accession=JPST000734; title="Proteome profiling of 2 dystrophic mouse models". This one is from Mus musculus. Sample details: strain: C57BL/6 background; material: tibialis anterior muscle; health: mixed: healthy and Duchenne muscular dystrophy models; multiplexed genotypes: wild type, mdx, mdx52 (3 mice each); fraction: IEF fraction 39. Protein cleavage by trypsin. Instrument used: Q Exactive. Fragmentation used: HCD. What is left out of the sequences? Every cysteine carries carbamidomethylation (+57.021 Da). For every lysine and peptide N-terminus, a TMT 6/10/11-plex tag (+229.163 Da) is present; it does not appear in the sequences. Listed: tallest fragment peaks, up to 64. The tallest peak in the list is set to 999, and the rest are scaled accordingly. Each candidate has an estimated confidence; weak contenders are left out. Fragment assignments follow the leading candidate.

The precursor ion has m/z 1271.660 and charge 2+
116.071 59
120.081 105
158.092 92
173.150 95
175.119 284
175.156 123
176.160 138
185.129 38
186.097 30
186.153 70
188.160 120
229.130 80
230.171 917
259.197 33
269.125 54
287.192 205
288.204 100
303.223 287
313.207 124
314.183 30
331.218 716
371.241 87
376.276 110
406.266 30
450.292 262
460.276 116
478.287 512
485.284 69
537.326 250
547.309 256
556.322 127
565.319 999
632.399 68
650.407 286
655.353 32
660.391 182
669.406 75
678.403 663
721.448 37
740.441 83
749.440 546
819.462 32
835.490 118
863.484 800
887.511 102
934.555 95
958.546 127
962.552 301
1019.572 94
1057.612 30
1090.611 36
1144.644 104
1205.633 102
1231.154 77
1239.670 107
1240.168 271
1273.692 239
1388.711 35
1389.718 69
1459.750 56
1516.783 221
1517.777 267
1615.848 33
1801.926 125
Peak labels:
  175.119 y1+
  288.204 y2+
  331.218 b1+
  478.287 b2+
  565.319 b3+
  678.403 b4+
  749.440 b5+
  863.484 b6+
  962.552 b7+
  1019.572 b8+
  1090.611 b9+
  1205.633 b10+
  158.092 y1-NH3+
  371.241 y3-CH4SO+
  485.284 y4-CH4SO+
  556.322 y5-CH4SO+
  669.406 y6-CH4SO+
  740.441 y7-CH4SO+
  887.511 y8-CH4SO+
  958.546 y9-CH4SO+
  1057.612 y10-CH4SO+
  1144.644 y11-CH4SO+
  1273.692 y12-CH4SO+
  1388.711 y13-CH4SO+
  1459.750 y14-CH4SO+
  1516.783 y15-CH4SO+
  1615.848 y16-CH4SO+
  460.276 b2-H2O+
  547.309 b3-H2O+
  660.391 b4-H2O+
  303.223 a1+
  450.292 a2+
  537.326 a3+
  650.407 a4+
  721.448 a5+
  835.490 a6+
  934.555 a7+
  1239.670 precursor-CH4SO++
  185.129 int. LA
  120.081 F immonium
  230.171 whole tag
  1240.168 precursor-CH4SO++ 13C
  1517.777 y15-CH4SO+ 13C
Best hit: TFSLANVGADESVAFALANM[Oxidation]LR
Conf.: 99%
Other contenders: none
Explained intensity: 86% | Bond coverage: 12 of 21 | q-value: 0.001 | Protein match: Leiomodin-3 (Lmod3, E9QA62) | Residues: 297-318